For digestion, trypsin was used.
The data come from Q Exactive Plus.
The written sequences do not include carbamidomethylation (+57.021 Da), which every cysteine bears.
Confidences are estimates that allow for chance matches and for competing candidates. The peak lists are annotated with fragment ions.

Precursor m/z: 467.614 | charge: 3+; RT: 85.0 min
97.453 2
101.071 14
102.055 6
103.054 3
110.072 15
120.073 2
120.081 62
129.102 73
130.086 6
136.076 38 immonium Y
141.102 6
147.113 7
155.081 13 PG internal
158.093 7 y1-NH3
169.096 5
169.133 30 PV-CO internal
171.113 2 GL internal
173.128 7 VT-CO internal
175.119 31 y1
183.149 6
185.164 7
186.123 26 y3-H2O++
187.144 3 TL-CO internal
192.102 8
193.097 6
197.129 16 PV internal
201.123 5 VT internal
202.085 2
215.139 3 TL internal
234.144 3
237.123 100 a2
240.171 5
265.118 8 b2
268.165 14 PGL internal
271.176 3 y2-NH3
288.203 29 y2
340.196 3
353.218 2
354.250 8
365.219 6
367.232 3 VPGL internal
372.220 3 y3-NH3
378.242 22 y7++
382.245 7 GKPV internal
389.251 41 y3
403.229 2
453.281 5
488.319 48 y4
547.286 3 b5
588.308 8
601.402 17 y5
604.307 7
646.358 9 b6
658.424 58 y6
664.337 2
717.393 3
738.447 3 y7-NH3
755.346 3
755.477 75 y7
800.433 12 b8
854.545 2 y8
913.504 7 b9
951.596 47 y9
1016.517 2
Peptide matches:
1. TYGKPVPGLVTLR | 0.99
Matched intensity: 70%
Neutral mass: 1399.820 Da
Stretches of unproven order: T1-Y2, G3-K4